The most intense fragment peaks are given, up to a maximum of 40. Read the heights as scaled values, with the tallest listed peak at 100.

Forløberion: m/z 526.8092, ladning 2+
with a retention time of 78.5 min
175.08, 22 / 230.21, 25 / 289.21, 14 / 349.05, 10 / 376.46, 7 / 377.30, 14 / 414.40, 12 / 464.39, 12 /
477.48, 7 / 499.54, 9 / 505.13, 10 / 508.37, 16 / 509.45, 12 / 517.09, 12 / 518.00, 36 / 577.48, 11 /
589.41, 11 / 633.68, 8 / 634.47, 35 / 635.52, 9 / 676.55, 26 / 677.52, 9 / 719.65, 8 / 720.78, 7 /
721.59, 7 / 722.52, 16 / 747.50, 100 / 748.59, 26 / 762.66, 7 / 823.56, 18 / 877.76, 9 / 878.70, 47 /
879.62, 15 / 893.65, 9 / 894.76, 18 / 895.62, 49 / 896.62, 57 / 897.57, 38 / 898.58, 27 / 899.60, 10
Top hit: (+229.16)-FSLGLMR [0.99]
PTMs: a TMT 6/10/11-plex tag on the N-terminus
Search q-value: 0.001
From protein: Oxidoreductase aldo/keto reductase (Synpcc7942_1070, Q31PB9)
Position in protein: 16-22
Species: Synechococcus elongatus
Precursor neutral mass: 1051.604 Da
Order taken from the database: none
Fragment matches: {"y1": 175.08, "y2-NH3": 289.21, "b1": 377.30, "b2": 464.39, "p-H2O++": 518.00, "b3": 577.48, "y5": 589.41, "b4": 634.47, "b4 M+1": 635.52, "y6": 676.55, "y6 M+1": 677.52, "b5": 747.50, "b5 M+1": 748.59, "b6": 878.70, "b6 M+1": 879.62}

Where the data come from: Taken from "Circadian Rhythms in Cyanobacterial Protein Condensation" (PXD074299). Derived from Synechococcus elongatus PCC 7942 = FACHB-805. Sample conditions: strain: PCC 7942; time: dusk; extract: soluble supernatant fraction. Proteins were digested with trypsin. Fragmentation: CID; instrument: Orbitrap Fusion Lumos. Expect fragment mass errors of up to 0.5 m/z.